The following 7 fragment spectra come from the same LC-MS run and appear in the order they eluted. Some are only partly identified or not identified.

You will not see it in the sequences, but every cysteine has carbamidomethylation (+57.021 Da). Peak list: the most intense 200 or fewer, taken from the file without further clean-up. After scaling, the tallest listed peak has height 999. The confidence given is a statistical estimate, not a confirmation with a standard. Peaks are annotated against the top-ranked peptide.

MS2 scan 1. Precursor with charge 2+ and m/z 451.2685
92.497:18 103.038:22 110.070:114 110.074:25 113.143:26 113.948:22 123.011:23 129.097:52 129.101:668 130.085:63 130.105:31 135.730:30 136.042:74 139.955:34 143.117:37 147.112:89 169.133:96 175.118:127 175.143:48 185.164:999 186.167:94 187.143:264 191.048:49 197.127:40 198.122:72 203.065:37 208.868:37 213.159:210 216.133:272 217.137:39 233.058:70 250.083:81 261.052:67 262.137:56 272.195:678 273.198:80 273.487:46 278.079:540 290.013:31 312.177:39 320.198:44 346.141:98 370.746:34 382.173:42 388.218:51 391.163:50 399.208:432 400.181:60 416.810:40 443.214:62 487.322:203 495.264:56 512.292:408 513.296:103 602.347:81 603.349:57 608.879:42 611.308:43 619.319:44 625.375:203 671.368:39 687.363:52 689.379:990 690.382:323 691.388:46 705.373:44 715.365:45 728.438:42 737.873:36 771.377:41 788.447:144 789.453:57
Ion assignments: nothing assigned
Best candidate: unassigned

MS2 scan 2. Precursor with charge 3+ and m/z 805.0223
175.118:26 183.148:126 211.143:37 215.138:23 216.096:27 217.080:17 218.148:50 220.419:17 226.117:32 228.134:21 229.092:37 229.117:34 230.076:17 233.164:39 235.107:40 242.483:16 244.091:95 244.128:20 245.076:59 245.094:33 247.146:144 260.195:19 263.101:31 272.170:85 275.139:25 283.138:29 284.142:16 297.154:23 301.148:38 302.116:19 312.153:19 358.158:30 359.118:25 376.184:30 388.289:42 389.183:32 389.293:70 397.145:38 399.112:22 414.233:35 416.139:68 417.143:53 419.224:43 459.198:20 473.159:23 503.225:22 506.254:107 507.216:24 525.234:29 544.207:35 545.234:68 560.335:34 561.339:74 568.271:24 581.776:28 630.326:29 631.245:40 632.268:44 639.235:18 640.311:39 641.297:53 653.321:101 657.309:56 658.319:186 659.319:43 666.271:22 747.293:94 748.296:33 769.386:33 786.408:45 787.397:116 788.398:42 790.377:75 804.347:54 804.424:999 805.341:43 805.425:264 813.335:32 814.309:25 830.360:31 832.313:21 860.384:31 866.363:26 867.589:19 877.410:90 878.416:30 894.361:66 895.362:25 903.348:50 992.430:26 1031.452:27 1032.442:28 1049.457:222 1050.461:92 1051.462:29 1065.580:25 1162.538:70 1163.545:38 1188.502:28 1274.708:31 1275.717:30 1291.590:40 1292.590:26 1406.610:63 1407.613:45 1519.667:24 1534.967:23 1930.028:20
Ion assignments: nothing assigned
Best candidate: unknown

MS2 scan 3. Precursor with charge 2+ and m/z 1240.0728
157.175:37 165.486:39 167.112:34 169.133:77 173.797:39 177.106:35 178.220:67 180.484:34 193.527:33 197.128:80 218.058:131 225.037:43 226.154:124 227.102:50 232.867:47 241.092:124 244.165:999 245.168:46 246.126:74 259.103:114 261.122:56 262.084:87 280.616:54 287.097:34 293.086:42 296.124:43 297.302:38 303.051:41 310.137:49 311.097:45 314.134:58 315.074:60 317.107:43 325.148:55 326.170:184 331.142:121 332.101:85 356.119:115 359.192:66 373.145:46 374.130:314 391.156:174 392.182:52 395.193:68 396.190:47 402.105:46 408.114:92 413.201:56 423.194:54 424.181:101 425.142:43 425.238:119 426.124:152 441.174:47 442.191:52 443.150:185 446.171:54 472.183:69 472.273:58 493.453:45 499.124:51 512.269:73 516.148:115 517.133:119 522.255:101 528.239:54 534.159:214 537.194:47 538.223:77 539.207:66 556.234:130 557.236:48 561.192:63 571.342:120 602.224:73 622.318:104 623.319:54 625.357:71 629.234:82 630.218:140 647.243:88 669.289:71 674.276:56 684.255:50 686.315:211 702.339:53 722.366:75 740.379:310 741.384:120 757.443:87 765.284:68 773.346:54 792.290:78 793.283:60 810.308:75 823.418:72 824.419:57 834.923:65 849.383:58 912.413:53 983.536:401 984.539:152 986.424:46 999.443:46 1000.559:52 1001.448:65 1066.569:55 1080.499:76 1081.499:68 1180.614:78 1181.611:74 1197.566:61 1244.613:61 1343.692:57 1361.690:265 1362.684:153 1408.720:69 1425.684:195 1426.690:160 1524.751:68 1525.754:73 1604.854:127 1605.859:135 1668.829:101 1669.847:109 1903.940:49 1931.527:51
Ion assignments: 226.15: y2-H2O, 241.09: SNG-H2O internal, 244.17: y2, 245.17: y2 M+1, 259.10: SNG internal, 296.12: PES-H2O internal, 314.13: PES internal, 317.11: b3, 326.17: PVE internal, 331.14: GCI internal, 332.10: NGC internal, 356.12: b4-H2O, 359.19: y3, 374.13: b4, 413.20: PESV internal, 425.24: PVEV internal, 472.27: y4, 512.27: PESVV internal, 516.15: b5-H2O, 517.13: b5-NH3, 534.16: b5, 571.34: y5, 625.36: PESVVL internal, 629.23: b6-H2O, 630.22: b6-NH3, 647.24: b6, 686.32: PVEVNM[Oxidation] internal, 757.44: y7, 792.29: b7-H2O, 793.28: b7-NH3, 810.31: b7, 834.92: y15²⁺, 983.54: y9, 984.54: y9 M+1, 1066.57: y10-CH4SO, 1180.61: y11-CH4SO, 1181.61: y11-CH4SO M+1, 1244.61: y11, 1343.69: y12, 1408.72: y13-CH4SO, 1604.85: y15-CH4SO, 1605.86: y15-CH4SO M+1
Best candidate: DSNGCIYPVEVNM[Oxidation]PESVVLDPK selected as M+1
Certainty: 0.99

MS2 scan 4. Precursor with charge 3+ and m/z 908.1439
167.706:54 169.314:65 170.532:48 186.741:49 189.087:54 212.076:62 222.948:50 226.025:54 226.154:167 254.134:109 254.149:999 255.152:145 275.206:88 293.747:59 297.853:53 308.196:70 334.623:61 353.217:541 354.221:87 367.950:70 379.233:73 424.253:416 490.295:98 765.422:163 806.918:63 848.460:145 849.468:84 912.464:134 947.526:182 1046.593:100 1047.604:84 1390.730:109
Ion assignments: 189.09: ST internal, 226.15: a2, 254.15: b2, 255.15: b2 M+1, 275.21: y2, 353.22: b3, 354.22: b3 M+1, 424.25: b4, 490.30: y4, 765.42: y7, 806.92: b15²⁺, 848.46: y8-CH4SO, 849.47: y8-CH4SO M+1, 912.46: y8, 947.53: y9-CH4SO, 1046.59: y10-CH4SO, 1047.60: y10-CH4SO M+1
Best candidate: [Delta:H(2)C(2)]-INVALSESTSKLDEVVVM[Oxidation]GFASQKK
Certainty: 0.40
Next best: other (0.60)

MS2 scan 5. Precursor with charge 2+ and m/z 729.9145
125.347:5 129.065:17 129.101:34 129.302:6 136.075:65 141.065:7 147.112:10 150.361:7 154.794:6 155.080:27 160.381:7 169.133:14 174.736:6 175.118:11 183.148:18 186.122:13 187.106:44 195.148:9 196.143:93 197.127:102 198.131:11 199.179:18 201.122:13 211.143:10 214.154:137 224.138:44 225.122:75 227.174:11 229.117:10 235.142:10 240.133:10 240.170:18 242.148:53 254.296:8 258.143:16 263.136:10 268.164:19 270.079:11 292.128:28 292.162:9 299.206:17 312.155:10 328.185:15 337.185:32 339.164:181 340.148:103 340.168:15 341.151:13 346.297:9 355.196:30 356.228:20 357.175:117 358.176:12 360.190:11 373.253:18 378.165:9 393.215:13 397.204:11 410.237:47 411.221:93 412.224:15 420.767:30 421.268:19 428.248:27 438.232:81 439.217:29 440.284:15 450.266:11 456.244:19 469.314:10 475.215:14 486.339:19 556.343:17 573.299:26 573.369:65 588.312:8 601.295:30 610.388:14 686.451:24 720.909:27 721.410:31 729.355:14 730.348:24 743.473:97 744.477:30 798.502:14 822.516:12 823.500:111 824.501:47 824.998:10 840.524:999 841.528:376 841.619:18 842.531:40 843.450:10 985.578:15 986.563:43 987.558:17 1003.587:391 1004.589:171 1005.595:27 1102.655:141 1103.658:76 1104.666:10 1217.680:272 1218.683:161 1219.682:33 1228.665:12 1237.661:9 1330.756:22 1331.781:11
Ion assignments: 136.08: imm. Y, 155.08: PG internal, 186.12: y1-NH3, 201.12: LS internal, 214.15: a2, 224.14: b2-H2O, 225.12: b2-NH3, 229.12: LD internal, 235.14: VY-CO internal, 240.13: GLS-H2O internal, 242.15: b2, 258.14: GLS internal, 263.14: VY internal, 268.16: PGL internal, 299.21: y2-NH3, 328.19: LDV internal, 339.16: b3-H2O, 340.15: b3-NH3, 340.17: b3-H2O M+1, 341.15: b3-NH3 M+1, 355.20: PGLS internal, 356.23: y3-NH3, 357.18: b3, 358.18: b3 M+1, 360.19: VYP internal, 373.25: y3, 378.17: DVY internal, 420.77: y8²⁺, 421.27: y8²⁺ M+1, 428.25: a4, 438.23: b4-H2O, 439.22: b4-NH3, 456.24: b4, 469.31: y4-NH3, 475.22: DVYP internal, 486.34: y4, 556.34: y5-NH3, 573.37: y5, 601.30: b5-H2O, 686.45: y6, 720.91: prec-H2O²⁺, 721.41: prec-H2O²⁺ M+1, 743.47: y7, 744.48: y7 M+1, 822.52: y8-H2O, 823.50: y8-NH3, 824.50: y8-NH3 M+1, 840.52: y8, 841.53: y8 M+1, 842.53: y8 M+2, 985.58: y9-H2O, 986.56: y9-NH3, 987.56: y9-NH3 M+1, 1003.59: y9, 1004.59: y9 M+1, 1005.60: y9 M+2, 1102.66: y10, 1103.66: y10 M+1, 1104.67: y10 M+2, 1217.68: y11, 1218.68: y11 M+1, 1219.68: y11 M+2, 1330.76: y12
Best candidate: QLDVYPGLSLGLR[Dimethyl]
Certainty: 0.85
Next best: other (0.15)

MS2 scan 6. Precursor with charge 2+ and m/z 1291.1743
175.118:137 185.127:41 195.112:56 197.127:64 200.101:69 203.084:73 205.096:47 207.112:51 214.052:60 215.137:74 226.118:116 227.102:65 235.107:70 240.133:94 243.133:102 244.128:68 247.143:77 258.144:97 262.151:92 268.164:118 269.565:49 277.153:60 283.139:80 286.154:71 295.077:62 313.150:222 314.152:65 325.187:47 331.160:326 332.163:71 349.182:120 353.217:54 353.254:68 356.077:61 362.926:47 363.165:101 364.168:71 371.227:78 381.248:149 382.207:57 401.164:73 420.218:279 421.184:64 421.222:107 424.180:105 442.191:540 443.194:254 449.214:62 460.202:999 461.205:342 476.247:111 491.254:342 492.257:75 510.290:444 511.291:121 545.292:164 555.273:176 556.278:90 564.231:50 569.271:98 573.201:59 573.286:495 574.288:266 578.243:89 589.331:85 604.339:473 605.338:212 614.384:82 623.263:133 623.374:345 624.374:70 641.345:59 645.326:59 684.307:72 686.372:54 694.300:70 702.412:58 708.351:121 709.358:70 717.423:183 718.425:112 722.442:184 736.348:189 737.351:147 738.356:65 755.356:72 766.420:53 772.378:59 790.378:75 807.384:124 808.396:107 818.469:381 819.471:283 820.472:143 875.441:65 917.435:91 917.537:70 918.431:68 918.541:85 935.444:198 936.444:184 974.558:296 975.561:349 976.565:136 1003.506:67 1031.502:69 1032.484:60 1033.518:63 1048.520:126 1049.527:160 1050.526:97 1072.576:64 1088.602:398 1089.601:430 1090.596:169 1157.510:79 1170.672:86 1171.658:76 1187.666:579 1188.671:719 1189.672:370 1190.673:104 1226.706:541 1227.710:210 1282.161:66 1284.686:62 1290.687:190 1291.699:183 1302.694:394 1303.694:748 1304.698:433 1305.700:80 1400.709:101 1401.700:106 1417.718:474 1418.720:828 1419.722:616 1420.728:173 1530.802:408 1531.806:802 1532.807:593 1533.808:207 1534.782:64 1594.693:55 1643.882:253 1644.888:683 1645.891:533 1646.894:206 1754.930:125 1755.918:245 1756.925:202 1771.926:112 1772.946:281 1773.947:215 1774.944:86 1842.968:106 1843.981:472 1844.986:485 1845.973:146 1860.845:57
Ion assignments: 175.12: y1, 240.13: b3-H2O, 258.14: b3, 262.15: y2, 349.18: y3, 766.42: b15-H2O²⁺, 917.44: y10-NH3, 918.43: y10-NH3 M+1, 1033.52: b10-NH3, 1282.16: prec-NH3²⁺, 1530.80: y16, 1531.81: b15-H2O, 1532.81: b15-H2O M+1, 1533.81: b15-H2O M+2, 1643.88: y17, 1644.89: y17 M+1, 1645.89: y17 M+2, 1646.89: y17 M+3, 1843.98: y19, 1844.99: y19 M+1
Best candidate: GISHIDNISLVTLEGPGMIGVAGSSR selected as M+1
Certainty: 0.30
Next best: other (0.70)

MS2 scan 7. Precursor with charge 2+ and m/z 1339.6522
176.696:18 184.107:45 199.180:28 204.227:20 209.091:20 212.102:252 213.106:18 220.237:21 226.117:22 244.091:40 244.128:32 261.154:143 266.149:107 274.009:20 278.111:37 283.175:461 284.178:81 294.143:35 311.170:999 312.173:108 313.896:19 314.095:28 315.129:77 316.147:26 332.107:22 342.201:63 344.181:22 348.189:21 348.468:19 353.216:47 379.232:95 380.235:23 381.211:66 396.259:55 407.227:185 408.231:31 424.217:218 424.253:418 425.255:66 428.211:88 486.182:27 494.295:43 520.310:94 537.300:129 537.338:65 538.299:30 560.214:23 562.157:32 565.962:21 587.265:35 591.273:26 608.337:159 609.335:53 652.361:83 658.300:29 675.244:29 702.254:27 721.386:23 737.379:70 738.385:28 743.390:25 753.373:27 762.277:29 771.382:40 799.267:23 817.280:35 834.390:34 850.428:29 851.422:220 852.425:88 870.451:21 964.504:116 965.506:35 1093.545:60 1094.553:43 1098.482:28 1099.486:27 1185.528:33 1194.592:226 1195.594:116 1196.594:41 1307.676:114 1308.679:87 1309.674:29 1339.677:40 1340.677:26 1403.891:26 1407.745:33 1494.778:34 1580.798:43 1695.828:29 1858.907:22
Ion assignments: 184.11: a2, 212.10: b2, 213.11: b2 M+1, 244.09: NE internal, 244.13: y2-NH3, 261.15: y2, 278.11: YN internal, 283.18: a3, 284.18: a3 M+1, 294.14: b3-NH3, 311.17: b3, 312.17: b3 M+1, 314.10: DSE-H2O internal, 315.13: NEA internal, 316.15: LDS internal, 332.11: DSE internal, 342.20: LLD internal, 344.18: ITE internal, 348.19: ALY internal, 396.26: a4, 407.23: b4-NH3, 408.23: b4-NH3 M+1, 424.22: y3, 424.25: b4, 425.26: b4 M+1, 428.21: INEA internal, 520.31: b5-NH3, 537.30: y4, 537.34: b5, 538.30: y4 M+1, 608.34: y5, 609.34: y5 M+1, 652.36: b6, 721.39: b7-H2O, 737.38: y6, 738.39: y6 M+1, 834.39: y7-NH3, 850.43: b8-H2O, 851.42: y7, 852.43: y7 M+1, 964.50: y8, 965.51: y8 M+1, 1093.55: y9, 1094.55: y9 M+1, 1098.48: b10, 1099.49: b10 M+1, 1185.53: b11, 1194.59: y10, 1195.59: y10 M+1, 1196.59: y10 M+2, 1307.68: y11, 1308.68: y11 M+1, 1309.67: y11 M+2, 1580.80: y14, 1695.83: y15
Best candidate: [Delta:H(2)C(2)]-QGVLLDSEDDSSVITEINEALYNK
Certainty: 0.90

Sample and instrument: Organism(s): Flavobacterium johnsoniae UW101. Conditions of this sample: strain: UW101; material: soluble fraction; extract: SDS-PAGE gel bands, trypsin digest. The protein sample was treated with trypsin for digestion. The spectra were recorded on Orbitrap Fusion Lumos.